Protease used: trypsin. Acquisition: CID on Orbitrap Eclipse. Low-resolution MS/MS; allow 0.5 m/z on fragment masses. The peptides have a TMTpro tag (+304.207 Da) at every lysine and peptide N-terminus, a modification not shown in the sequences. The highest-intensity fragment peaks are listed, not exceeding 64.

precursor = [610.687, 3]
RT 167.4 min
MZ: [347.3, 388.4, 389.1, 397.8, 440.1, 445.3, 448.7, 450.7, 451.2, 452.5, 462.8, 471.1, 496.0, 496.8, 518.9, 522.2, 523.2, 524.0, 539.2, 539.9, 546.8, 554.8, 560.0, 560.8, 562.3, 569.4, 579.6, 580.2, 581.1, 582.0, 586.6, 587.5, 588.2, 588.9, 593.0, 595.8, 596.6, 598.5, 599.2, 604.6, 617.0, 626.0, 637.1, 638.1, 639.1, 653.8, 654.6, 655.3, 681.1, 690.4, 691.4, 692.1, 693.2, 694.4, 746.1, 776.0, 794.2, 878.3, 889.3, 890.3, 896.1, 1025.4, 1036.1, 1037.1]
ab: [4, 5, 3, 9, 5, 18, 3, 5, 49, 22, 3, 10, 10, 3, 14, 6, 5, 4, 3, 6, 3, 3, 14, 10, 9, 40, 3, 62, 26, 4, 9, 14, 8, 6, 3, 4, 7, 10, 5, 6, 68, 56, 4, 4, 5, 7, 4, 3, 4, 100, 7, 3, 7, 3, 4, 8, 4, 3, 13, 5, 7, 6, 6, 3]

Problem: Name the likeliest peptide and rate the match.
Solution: IDENIFTLEK - 99%

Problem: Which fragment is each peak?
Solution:
  397.8 y4^2
  445.3 b5^2
  451.2 y1
  471.1 y5^2
  518.9 b6^2 or y6-H2O^2
  569.4 b7^2
  580.2 y2
  581.1 y2 isotope
  617.0 b8-H2O^2
  626.0 b8^2
  690.4 b9^2
  693.2 y3
  889.3 b5
  890.3 b5 isotope

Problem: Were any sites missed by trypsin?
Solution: No missed sites.

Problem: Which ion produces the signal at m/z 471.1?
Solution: The peak at m/z 471.1 belongs to y5^2, i.e. the last 5 residues (FTLEK), charge 2+.

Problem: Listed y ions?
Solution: y1, y2, y3, y4 and y5.

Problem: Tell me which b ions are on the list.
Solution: b5, b7, b8 and b9.